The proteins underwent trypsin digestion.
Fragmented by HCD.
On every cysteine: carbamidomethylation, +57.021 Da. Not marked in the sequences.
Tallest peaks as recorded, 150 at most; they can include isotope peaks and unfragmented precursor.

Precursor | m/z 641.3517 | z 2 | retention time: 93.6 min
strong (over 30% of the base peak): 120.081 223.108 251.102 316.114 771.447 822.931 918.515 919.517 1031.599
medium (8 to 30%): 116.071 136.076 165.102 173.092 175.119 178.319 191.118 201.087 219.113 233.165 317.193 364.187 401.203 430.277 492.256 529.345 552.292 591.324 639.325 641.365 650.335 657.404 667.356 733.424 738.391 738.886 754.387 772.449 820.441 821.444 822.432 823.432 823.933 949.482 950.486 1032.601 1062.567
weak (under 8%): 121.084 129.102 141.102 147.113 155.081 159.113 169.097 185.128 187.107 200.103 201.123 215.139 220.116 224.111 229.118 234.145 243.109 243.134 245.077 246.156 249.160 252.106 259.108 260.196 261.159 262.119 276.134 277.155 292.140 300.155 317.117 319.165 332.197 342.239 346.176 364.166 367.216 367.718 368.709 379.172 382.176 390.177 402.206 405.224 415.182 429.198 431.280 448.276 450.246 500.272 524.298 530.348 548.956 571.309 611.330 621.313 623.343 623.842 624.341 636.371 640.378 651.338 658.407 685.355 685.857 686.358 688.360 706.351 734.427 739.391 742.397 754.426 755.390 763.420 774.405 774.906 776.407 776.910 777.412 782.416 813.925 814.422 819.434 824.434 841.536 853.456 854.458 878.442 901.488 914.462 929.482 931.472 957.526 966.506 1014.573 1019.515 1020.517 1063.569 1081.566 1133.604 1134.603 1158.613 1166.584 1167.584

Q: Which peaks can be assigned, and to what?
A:
175.119: y1
246.156: y2
317.193: y3
430.277: y4
529.345: y5
657.404: y6
771.447: y7
918.515: y8
1031.599: y9
251.102: b2
364.187: b3
754.426: y7-17
901.488: y8-17
1014.573: y9-17
346.176: b3-18
1019.515: b9-17
223.108: a2
185.128: LA internal
233.165: LF-28 internal
243.109: NQ internal
249.160: YL-28 internal
261.159: LF internal
262.119: FN internal
277.155: YL internal
390.177: FNQ internal
120.081: imm(F)
136.076: imm(Y)
121.084: imm(F)+i
224.111: a2+i
252.106: b2+i
431.280: y4+i
530.348: y5+i
658.407: y6+i
772.449: y7+i
919.517: y8+i
1020.517: b9-17+i
1032.601: y9+i

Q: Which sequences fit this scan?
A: SYLFNQVLAAR (confidence 99%)
Another precursor seems to contribute: FALEGISDTLSK (2+), giving y1 147.113, b2 219.113, y2 234.145, b3 332.197, y4 448.276, y6 650.335, y7 763.420, y8 820.441, y9 949.482, y10 1062.567, y11 1133.604